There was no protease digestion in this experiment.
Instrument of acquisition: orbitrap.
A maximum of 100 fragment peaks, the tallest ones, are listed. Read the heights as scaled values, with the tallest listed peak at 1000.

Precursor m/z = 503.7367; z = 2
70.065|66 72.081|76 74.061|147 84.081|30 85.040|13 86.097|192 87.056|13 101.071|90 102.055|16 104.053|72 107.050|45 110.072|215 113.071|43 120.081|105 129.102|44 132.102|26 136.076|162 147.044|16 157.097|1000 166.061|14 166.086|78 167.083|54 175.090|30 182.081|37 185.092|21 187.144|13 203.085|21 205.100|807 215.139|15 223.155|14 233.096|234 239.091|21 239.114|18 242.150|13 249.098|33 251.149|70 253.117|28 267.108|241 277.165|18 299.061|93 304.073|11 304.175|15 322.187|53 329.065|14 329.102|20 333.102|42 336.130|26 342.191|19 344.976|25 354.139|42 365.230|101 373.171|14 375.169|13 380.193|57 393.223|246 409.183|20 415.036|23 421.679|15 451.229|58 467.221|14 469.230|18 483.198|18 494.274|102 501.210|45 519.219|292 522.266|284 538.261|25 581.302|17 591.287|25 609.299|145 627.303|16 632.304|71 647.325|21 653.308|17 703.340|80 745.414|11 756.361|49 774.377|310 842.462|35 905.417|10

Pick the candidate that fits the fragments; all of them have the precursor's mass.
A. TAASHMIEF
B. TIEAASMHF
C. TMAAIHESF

Result: C, TMAAIHESF. How many b and y ions match? 2 for A, 3 for B and 9 for C.

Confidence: confident, 99%
Fragment ions: 74.061 (a1), 86.097 (imm. L/I), 102.055 (imm. E), 104.053 (imm. M), 110.072 (imm. H), 120.081 (imm. F), 166.086 (y1), 175.090 (MA-CO internal), 203.085 (MA internal), 205.100 (a2), 223.155 (IH-CO internal), 233.096 (b2), 239.114 (HE-CO internal), 249.098 (HE-H2O internal), 251.149 (IH internal), 253.117 (y2), 267.108 (HE internal), 322.187 (AIH internal), 336.130 (HES-H2O internal), 354.139 (HES internal), 375.169 (b4), 380.193 (IHE internal), 393.223 (AAIH internal), 451.229 (AIHE internal), 467.221 (IHES internal), 501.210 (y4-H2O), 519.219 (y4), 632.304 (y5), 703.340 (y6), 756.361 (y7-H2O), 774.377 (y7), 905.417 (y8)